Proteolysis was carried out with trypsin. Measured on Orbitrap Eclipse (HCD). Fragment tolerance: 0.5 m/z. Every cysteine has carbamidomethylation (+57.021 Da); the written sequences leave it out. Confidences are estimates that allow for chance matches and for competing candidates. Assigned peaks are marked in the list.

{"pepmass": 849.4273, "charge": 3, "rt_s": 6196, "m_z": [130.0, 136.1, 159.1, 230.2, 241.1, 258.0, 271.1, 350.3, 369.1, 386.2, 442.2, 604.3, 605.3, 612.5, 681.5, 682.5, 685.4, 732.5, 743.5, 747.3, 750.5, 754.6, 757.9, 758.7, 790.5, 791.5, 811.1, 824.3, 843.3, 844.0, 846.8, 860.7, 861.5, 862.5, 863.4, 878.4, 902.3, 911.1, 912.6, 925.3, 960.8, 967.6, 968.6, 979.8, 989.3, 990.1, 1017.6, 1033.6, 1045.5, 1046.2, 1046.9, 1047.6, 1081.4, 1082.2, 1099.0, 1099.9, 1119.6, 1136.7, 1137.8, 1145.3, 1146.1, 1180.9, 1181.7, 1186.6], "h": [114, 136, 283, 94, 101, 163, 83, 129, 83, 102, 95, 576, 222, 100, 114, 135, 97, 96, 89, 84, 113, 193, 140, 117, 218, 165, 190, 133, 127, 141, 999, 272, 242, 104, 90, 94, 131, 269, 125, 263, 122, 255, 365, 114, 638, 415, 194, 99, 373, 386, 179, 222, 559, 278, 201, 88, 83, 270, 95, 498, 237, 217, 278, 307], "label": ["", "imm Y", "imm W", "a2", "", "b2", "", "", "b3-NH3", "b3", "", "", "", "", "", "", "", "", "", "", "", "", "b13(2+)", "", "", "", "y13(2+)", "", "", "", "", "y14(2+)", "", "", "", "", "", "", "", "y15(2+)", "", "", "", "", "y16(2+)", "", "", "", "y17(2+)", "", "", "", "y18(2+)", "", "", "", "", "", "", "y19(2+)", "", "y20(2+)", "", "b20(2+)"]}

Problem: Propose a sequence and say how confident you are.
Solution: WAQALQEVEESSRPYLQEVQR
Reliability: secure, 99%

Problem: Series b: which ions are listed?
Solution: b2, b3, b13 and b20.